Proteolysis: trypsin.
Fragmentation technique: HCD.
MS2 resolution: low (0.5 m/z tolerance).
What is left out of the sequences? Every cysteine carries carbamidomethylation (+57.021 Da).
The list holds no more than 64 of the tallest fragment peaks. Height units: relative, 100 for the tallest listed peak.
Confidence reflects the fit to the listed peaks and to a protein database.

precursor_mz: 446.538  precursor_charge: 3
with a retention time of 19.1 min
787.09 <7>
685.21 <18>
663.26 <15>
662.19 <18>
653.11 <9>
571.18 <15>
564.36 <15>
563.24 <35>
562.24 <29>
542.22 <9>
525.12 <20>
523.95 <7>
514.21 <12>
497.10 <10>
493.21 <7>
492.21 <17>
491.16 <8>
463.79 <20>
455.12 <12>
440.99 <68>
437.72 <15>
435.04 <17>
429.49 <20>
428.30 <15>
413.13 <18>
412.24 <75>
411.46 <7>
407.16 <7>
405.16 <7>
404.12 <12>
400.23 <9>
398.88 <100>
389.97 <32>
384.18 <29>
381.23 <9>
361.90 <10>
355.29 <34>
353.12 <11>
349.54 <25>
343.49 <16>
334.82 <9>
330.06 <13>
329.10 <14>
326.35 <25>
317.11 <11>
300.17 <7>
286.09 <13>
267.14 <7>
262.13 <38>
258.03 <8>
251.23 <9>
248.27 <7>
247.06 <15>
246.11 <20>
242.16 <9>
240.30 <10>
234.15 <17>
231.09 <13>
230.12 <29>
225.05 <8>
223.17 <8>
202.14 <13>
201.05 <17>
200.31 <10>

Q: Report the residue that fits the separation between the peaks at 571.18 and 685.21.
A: Here the gap is 114.03, a match for asparagine (N) with its residue mass of 114.04.

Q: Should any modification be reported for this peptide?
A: Yes. The peptide carries the following: cyclisation to pyroglutamate on the N-terminus.

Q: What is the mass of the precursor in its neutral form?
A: First m/z − 1.00728, then × 3: 1336.592 Da.

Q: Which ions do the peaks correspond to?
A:
y2 +SR: 262.13
y3 +H: 398.88
y4 +D: 514.21
y5 +G: 571.18
y5²⁺: 286.09
y6 +N: 685.21
y7²⁺ +Q: 407.16
y8²⁺ +L: 463.79
y9³⁺ +H: 355.29
b3 +(pyro)-QYH: 412.24
b4 +L: 525.12
b5 +Q: 653.11
b6²⁺ or a3: 384.18
y4-NH3 or a4: 497.10
b3 isotope: 413.13

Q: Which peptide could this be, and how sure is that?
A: (pyro)-QYHLQNGDHSR (firm)